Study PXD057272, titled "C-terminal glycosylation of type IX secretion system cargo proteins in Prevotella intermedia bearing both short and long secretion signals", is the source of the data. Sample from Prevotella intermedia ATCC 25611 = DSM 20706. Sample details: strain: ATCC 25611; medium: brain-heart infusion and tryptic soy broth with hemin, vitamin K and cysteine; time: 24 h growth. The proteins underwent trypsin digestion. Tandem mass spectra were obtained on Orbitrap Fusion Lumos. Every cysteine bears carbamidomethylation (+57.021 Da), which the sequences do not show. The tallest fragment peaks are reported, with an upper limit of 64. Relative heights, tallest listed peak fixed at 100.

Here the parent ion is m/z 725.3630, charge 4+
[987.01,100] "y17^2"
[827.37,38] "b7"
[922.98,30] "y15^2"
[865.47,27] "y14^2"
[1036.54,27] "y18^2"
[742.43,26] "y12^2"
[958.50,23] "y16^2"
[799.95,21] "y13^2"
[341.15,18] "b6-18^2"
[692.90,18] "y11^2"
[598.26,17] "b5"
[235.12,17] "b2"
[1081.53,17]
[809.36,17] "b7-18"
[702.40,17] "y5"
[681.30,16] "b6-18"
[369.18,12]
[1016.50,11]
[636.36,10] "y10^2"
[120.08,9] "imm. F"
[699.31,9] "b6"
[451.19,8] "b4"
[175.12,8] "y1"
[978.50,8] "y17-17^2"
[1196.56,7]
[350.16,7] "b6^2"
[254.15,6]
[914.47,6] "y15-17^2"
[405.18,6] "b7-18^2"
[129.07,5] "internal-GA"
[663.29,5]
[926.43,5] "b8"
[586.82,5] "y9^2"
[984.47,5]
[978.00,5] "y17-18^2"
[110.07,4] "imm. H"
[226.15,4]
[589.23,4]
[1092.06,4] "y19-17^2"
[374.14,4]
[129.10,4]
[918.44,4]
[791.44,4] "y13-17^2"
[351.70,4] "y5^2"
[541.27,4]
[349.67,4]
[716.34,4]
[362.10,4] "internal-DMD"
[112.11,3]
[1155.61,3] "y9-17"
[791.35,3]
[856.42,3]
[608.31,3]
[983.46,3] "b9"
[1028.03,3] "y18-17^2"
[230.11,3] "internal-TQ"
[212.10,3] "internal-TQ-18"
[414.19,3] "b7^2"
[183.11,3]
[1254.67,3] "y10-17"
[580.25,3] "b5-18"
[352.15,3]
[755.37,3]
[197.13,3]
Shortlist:
1) HPSEFTQVGADMDVIVLEIDKENRR - 99%
Mods: none
Elemental formula: C124H200N36O42S
Precursor error: -3.9 ppm
Explained intensity: 82%
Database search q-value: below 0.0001